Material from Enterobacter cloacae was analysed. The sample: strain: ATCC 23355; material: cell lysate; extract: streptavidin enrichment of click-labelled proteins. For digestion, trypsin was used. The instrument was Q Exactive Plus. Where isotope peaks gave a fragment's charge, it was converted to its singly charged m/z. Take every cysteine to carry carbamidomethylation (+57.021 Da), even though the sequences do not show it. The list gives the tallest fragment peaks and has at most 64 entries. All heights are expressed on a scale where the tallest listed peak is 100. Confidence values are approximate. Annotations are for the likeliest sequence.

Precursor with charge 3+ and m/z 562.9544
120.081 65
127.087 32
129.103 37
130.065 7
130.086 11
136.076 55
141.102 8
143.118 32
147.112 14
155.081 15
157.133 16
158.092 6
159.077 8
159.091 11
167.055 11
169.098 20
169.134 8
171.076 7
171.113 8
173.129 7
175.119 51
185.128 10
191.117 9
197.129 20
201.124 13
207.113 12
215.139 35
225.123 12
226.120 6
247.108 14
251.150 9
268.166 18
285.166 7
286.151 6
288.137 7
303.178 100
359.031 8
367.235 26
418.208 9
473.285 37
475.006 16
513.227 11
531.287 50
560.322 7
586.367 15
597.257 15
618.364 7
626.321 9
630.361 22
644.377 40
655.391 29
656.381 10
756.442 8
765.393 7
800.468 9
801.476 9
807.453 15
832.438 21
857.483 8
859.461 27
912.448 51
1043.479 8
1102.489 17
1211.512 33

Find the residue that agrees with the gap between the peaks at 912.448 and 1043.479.
Taking the difference yields 131.031, in agreement with methionine (M), residue mass 131.040.

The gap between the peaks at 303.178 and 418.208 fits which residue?
Spacing 115.030 -> aspartate (D), residue mass 115.027.

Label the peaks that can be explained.
mz,ion
175.119,y1 +R
303.178,y2 +Q
418.208,y3 +D
531.287,y4 +I
644.377,y5 +I
832.438,y7 +GM
513.227,b4
626.321,b5 +L
912.448,b8 +TQG
1043.479,b9 +M
158.092,y1-17
285.166,y2-18
286.151,y2-17

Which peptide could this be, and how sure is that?
MMLHLTQGMIIDQR
Match confidence: 0.99

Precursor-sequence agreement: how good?
The mass error is -0.1 ppm, as the calculated m/z is 562.9545.

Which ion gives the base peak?
The ion y2 gives the peak at m/z 303.178; it corresponds to the last 2 residues (QR), charge 1+.

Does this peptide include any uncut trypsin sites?
The peptide contains none.